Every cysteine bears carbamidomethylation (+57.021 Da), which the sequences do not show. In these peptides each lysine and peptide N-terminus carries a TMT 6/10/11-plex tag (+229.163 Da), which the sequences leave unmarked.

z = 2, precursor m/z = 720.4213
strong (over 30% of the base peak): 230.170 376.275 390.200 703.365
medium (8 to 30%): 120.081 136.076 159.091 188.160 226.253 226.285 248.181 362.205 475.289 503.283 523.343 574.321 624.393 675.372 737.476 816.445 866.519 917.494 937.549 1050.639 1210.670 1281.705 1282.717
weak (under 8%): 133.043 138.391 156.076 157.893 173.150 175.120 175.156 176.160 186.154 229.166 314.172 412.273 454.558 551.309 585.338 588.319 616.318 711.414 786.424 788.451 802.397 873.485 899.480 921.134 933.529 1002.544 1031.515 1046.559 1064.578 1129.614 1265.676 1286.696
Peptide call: CLAEITFK
Reliability: almost certain
Competing matches: none close
Modified residues: only the fixed ones | Molecular formula: C60[13C]8H112N12[15N]2O17S | Monoisotopic mass: 1438.8260 Da | Intensity explained: 71% | Stretches of unproven order: none
Annotation: whole tag (230.170), b4 (703.365), b1 (390.200), y1 (376.275), y3 (624.393), a1 (362.205), b3 (574.321), b5 (816.445), b2 (503.283), y2 (523.343), y4 (737.476), y6 (937.549), a4 (675.372), y5 (866.519), a2 (475.289), b6 (917.494), imm F (120.081), y7 (1050.639), b6-H2O (899.480), a5 (788.451), internal LAE (314.172), b7-H2O (1046.559), parent-H2O++ (711.414), imm C(cam) (133.043)

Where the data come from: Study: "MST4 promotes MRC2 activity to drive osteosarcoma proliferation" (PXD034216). The sample analysed here came from Homo sapiens. Conditions of this sample: strain: SaOS-2; material: osteosarcoma cells; tmt mix: MST4 overexpression and empty vector control, three replicates each. Protein cleavage by trypsin. How were the spectra acquired? On Orbitrap Fusion, using HCD.